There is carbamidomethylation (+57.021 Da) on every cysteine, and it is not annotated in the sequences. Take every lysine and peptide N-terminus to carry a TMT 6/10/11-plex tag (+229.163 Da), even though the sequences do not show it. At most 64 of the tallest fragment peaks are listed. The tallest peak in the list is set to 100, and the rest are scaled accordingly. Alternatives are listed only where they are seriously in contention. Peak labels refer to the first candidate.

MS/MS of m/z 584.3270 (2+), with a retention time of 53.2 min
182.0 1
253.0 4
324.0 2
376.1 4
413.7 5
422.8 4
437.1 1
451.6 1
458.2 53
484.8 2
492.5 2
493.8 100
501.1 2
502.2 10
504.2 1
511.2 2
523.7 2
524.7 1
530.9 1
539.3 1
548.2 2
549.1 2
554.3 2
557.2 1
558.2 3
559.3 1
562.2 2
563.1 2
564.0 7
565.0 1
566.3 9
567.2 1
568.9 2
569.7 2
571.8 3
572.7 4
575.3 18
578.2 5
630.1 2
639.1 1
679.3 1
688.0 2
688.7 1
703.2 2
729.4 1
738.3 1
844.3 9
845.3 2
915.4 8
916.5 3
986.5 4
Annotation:
ion	m/z
y1+ +Y	182.0
y2+ +A	253.0
y3+ +A	324.0
b6+	844.3
b7+ +A	915.4
b8+ +A	986.5
p-H2O++	575.3
b6+ M+1	845.3
b7+ M+1	916.5
Top hit: EAVTTIAAY
How sure: very likely
Other candidates: none in contention
Chemical formula: C50[13C]4H87N10[15N]O17
Calculated mass: 1166.6386 Da
Explained intensity: 17%
Bonds covered: 3 of 8
Residues the ladder does not order: E1-I6

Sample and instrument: Biological source: Homo sapiens. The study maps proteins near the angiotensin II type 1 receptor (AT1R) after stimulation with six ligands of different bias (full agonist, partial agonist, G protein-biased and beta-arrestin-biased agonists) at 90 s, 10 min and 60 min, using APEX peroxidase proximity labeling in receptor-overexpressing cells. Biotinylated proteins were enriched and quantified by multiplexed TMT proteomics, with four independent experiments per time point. Digestion: trypsin. How were the ions fragmented? By CID. Fragment m/z values are accurate only to about 0.5.